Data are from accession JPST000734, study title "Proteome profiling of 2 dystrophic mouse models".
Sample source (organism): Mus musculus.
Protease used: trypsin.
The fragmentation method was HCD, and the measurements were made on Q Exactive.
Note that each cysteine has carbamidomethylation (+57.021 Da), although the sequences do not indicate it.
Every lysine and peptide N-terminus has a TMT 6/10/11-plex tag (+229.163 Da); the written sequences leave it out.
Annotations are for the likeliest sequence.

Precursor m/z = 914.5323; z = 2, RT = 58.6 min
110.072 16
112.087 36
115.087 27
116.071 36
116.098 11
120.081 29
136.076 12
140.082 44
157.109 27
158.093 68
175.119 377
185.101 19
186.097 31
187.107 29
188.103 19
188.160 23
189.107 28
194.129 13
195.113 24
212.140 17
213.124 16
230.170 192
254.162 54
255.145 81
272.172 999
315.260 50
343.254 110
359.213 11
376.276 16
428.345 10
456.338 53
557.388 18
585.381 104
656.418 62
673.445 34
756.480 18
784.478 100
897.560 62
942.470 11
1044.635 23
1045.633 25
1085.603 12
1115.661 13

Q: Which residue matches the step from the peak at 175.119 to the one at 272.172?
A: gap=97.053; residue=proline (P); residue mass=97.053

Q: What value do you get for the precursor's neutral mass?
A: 1827.050 Da. Working: subtract the proton mass 1.00728 from the m/z, then multiply by 2.

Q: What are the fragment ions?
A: y(1) 175.12; y(2) 272.17; b(1) 343.25; b(2) 456.34; b(3) 585.38; b(4) 656.42; b(5) 784.48; b(6) 897.56; b(7) 1044.64; b(8) 1115.66; y(1)-H2O 157.11; y(1)-NH3 158.09; y(2)-H2O 254.16; y(2)-NH3 255.15; a(1) 315.26; a(2) 428.35; a(3) 557.39; a(5) 756.48; imm. R-NH3 112.09; imm. F 120.08; whole tag 230.17; b(7) iso1 1045.63

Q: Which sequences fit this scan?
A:
#1 LLEAQLFAGGIVDPR	0.99

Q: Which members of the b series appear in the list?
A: b1, b2, b3, b4, b5, b6, b7 and b8.

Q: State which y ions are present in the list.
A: y1 and y2.

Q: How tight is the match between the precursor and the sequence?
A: Expected m/z 914.5301; deviation +2.4 ppm.

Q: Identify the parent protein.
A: Microtubule-actin cross-linking factor 1, isoforms 1/2/3/4 (Macf1, Q9QXZ0), residues 1770 to 1784.